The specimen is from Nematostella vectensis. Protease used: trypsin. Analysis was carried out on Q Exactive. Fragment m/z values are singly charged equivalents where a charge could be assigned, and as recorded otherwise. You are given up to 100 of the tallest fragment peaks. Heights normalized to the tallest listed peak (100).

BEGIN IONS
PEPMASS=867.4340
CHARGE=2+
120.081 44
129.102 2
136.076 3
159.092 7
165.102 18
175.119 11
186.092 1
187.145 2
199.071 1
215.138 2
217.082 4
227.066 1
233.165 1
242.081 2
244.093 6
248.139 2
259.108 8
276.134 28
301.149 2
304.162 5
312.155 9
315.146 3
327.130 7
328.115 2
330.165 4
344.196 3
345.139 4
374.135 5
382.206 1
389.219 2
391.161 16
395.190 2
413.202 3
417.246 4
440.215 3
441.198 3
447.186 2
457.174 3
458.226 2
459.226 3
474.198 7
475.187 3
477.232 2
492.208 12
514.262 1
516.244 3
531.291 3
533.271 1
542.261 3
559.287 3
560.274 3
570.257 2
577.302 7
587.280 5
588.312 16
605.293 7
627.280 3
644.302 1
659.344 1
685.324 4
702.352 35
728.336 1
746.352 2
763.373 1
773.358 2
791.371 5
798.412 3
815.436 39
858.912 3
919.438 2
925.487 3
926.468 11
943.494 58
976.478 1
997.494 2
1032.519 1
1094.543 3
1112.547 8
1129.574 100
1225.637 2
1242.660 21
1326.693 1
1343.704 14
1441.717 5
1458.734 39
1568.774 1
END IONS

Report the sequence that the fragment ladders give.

The precursor's neutral mass is 1732.853 Da, given m/z 867.4340 and charge 2+.

The y series goes from the C-terminus, and its starting value is water plus a proton (19.018):
y1 175.119: +156.101 = R
y2 304.162: +129.043 = E
y3 417.246: +113.084 = L/I
y4 531.291: +114.045 = N
y5 588.312: +57.021 = G
y6 702.352: +114.040 = N
y7 815.436: +113.084 = L/I
y8 943.494: +128.058 = Q
y9 1129.574: +186.080 = W
y10 1242.660: +113.086 = L/I
y11 1343.704: +101.044 = T
y12 1458.734: +115.030 = D
Subtract the last y ion from the whole peptide (MH+): 275.13 = a gap (could be F + Q, or K + M(+15.99), in either order)

Start at 1.007 (a proton) and follow the b series from the N-terminus:
b2 276.134: +275.127 = a gap (could be F + Q, or K + M(+15.99), in either order)
b3 391.161: +115.027 = D
b4 492.208: +101.047 = T
b5 605.293: +113.085 = L/I
b6 791.371: +186.078 = W
b7 919.438: +128.067 = Q
b8 1032.519: +113.081 = L/I

Putting the steps together: {275.127}DTLWQLNGNLER. This is not a full sequence. L stands for leucine or isoleucine, which have the same mass.

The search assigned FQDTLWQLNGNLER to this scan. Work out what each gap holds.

The gap of 275.127 is FQ, calculated 275.127.
Whole peptide: calculated 1732.853 Da, measured 1732.853.

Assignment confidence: high, 99%
Peak annotations:
y_9 1129.57
y_8 943.49
imm(F) 120.08
y_12 1458.73
y_7 815.44
y_6 702.35
b_2 276.13
y_10 1242.66
b_3 391.16
y_5 588.31
y_11 1343.70
b_4 492.21
y_1 175.12
y_8-NH3 926.47
internal DTL-H2O 312.16
b_2-NH3 259.11
y_9-NH3 1112.55
b_5 605.29
internal QDT-H2O 327.13
a_5 577.30
b_4-H2O 474.20
imm(W) 159.09
internal QD 244.09
y_12-NH3 1441.72
y_2 304.16
b_6 791.37
b_3-NH3 374.14
b_5-H2O 587.28
internal DTL 330.17
internal DT 217.08
y_6-NH3 685.32
internal QDT 345.14
y_3 417.25
internal WQ 315.15
y_7-NH3 798.41
y_8-H2O 925.49
y_4 531.29
b_4-NH3 475.19
internal DTLW 516.24
internal QDTL 458.23
b_6-H2O 773.36
internal TL-CO 187.15
internal TL 215.14
y_10-NH3 1225.64
a_2 248.14
b_7 919.44
a_6 763.37
b_8 1032.52
y_4-NH3 514.26
internal DT-H2O 199.07
y_13-H2O 1568.77